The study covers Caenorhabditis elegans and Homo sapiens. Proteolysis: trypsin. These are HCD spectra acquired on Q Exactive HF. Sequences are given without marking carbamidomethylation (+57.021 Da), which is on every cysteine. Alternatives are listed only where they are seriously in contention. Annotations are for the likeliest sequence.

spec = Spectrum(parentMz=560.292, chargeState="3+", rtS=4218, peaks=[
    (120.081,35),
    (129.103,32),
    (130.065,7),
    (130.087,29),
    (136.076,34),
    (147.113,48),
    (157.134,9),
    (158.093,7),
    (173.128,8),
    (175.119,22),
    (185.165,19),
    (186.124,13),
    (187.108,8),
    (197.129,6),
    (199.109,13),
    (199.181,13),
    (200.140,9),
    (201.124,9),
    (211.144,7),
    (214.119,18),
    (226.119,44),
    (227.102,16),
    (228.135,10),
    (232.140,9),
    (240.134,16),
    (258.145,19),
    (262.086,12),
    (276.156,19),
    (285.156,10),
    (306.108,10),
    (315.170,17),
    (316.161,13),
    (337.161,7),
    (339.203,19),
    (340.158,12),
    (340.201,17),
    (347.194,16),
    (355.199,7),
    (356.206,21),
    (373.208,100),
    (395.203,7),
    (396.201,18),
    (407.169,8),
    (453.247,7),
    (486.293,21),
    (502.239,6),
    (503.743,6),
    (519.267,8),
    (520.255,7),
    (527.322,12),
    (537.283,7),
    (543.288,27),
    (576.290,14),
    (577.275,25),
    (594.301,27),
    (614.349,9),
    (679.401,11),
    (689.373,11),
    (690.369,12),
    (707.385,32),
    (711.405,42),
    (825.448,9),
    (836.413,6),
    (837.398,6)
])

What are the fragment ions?
y1 = 147.113 | y2 = 276.156 | y3 = 373.208 | y3^2 = 187.108 | y4 = 486.293 | y5 = 614.349 | y6 = 711.405 | y6^2 = 356.206 | y7 = 825.448 | y9^2 = 543.288 | b3 = 337.161 | b5 = 537.283 | b6 = 594.301 | b7 = 707.385 | y1-18 = 129.103 | y1-17 = 130.087 | y2-18 = 258.145 | y3-18 = 355.199 | b4-17 = 407.169 | b5-18 = 519.267 | b5-17 = 520.255 | b6-18 = 576.290 | b6-17 = 577.275 | b7-18 = 689.373 | b8-18 = 836.413 | b8-17 = 837.398 | int. SL-28 = 173.128 | int. PE-28 = 199.109 | int. SL = 201.124 | int. IP = 211.144 | int. PQ = 226.119 | int. PE = 227.102 | int. M[+15.9949]N = 262.086 | int. PQI = 339.203 | int. HSLG = 395.203 | int. NPQI = 453.247

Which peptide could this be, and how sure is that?
1. QAHSLGLM[+15.9949]NPQIPEK | 99%

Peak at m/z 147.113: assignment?
At m/z 147.113 the ion is y1, which denotes the last residue (K), charge 1+.

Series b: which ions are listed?
b3, b5, b6 and b7.